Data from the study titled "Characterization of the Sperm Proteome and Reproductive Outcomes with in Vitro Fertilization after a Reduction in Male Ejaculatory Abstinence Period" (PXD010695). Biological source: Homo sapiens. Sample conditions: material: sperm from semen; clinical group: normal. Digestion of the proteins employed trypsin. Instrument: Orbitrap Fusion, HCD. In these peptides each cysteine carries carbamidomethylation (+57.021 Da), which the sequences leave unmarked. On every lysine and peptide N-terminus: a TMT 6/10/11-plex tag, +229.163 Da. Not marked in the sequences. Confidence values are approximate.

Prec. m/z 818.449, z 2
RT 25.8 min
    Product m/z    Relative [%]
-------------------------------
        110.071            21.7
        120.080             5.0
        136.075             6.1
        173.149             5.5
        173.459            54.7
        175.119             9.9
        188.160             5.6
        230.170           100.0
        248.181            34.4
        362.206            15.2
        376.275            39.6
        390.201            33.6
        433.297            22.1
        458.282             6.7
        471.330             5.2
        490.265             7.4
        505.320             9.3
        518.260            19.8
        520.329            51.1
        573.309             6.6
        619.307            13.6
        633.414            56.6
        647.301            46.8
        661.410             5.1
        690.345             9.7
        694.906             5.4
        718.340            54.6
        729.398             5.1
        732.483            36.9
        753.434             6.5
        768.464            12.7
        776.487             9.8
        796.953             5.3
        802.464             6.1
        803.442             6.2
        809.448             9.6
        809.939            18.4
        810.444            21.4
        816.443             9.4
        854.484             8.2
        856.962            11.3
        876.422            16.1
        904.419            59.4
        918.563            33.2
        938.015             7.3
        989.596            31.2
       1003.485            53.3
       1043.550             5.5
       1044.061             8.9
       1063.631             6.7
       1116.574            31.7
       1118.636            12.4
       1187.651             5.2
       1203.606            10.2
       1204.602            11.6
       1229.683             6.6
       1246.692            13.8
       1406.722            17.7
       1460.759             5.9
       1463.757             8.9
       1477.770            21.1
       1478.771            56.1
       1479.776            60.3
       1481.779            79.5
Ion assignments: {"y1": 376.275, "y2": 433.297, "y3": 520.329, "y4": 633.414, "y5": 732.483, "y6": 918.563, "y7": 989.596, "y8": 1118.636, "y9": 1246.692, "b1": 390.201, "b2": 518.260, "b3": 647.301, "b4": 718.340, "b5": 904.419, "b6": 1003.485, "b7": 1116.574, "b8": 1203.606, "y9-NH3": 1229.683, "a1": 362.206, "a2": 490.265, "a3": 619.307, "a4": 690.345, "a5": 876.422, "precursor-H2O++": 809.448, "precursor-NH3++": 809.939, "intact tag": 230.170, "precursor-NH3++ M+1": 810.444, "b8 M+1": 1204.602}
Top hit: CQEAWVLSGK
How sure: very high
Other candidates: none close
Theoretical neutral mass: 1634.8856 Da; Bonds covered: 9 of 9; Protein: Ran guanine nucleotide release factor (RANGRF, Q9HD47); Protein positions: 99-108; Observed mass: 1634.883 Da; Order taken from the database: none